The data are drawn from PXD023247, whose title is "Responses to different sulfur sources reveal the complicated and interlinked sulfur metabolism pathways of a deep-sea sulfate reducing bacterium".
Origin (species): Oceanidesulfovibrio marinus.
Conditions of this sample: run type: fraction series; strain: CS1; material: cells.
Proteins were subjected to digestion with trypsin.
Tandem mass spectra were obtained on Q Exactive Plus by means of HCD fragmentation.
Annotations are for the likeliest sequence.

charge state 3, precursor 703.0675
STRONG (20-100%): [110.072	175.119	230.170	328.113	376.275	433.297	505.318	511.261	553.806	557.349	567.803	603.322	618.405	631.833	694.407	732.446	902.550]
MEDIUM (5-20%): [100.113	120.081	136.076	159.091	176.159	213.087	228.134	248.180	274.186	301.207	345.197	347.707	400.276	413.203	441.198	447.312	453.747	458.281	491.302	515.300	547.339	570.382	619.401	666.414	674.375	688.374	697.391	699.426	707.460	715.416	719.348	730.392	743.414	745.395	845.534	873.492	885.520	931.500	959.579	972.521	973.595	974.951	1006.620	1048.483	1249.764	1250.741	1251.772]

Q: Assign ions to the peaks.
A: y1 = 376.275; y2 = 505.318; y3 = 618.405; y4 = 732.446; y5 = 845.534; y6 = 902.550; y7 = 973.595; b1 = 345.197; b2 = 458.281; b3 = 557.349; b4 = 694.407; b4++ = 347.707; b6++ = 453.747; b7++ = 511.261; b8++ = 567.803; b9++ = 603.322; b10++ = 631.833; b11++ = 688.374; b12++ = 745.395; y4-NH3 = 715.416; y6-NH3 = 885.520; y14-NH3++ = 873.492; a4 = 666.414; p-NH3+++ = 697.391; int(PD) = 213.087; int(LN) = 228.134; int(PDD) = 328.113; int(PDDL) = 441.198; imm(H) = 110.072; tag ion = 230.170

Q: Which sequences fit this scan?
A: (tmt)-DIVHPDDLAGLNLEK(tmt)
Confidence in the match: firm, 99%

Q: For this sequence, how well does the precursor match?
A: Calculated m/z: 703.0648; error: +3.8 ppm.